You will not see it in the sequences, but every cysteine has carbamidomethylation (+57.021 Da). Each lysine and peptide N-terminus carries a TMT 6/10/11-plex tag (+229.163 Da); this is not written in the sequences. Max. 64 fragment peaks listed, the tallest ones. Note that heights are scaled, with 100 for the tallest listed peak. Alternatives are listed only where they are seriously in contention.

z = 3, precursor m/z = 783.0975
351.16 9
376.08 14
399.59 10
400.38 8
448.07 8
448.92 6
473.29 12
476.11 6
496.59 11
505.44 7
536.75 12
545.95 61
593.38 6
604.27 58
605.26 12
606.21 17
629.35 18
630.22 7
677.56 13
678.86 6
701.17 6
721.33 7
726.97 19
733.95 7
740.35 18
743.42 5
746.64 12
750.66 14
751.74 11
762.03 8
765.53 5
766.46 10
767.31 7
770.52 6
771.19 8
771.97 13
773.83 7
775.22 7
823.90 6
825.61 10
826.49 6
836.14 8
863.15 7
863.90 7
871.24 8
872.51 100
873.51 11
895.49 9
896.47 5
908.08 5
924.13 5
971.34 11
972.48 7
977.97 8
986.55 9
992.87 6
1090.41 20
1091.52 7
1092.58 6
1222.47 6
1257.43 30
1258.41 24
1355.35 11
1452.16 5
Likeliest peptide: VFQPPPPPPAPSGDGATEK
Chance of being right: 99%
Mods: only the fixed ones
Elemental formula: C102[13C]8H169N23[15N]2O31
Calculated monoisotopic mass: 2346.2625 Da
Precursor mass error: +3.5 ppm
Matched intensity: 60%
Cleavages seen: 11 of 18
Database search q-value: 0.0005
From protein: Neurabin-2 (Ppp1r9b, Q6R891)
Protein positions: 250-268
Order taken from the database: V1-F2, P8-A10, P11-S12, G13-G15, T17-E18
Labelled peaks: 376.08 y1, 606.21 y3, 1090.41 y9, 545.95 y9²⁺, 1355.35 y12, 726.97 y13²⁺, 775.22 y14²⁺, 823.90 y15²⁺, 872.51 y16²⁺, 476.11 b2, 604.27 b3, 701.17 b4, 351.16 b4²⁺, 399.59 b5²⁺, 895.49 b6, 1257.43 b10, 629.35 b10²⁺, 721.33 b12²⁺, 836.14 b15²⁺, 871.24 b16²⁺, 986.55 b18²⁺, 536.75 y9-H2O²⁺, 766.46 y14-H2O²⁺, 448.07 a2 or b6²⁺, 605.26 b3+i, 896.47 b6+i, 1091.52 y9+i

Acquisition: The study covers Homo sapiens and Mus musculus. Cleavage enzyme: trypsin. Fragmentation method: CID. Expect fragment mass errors of up to 0.5 m/z.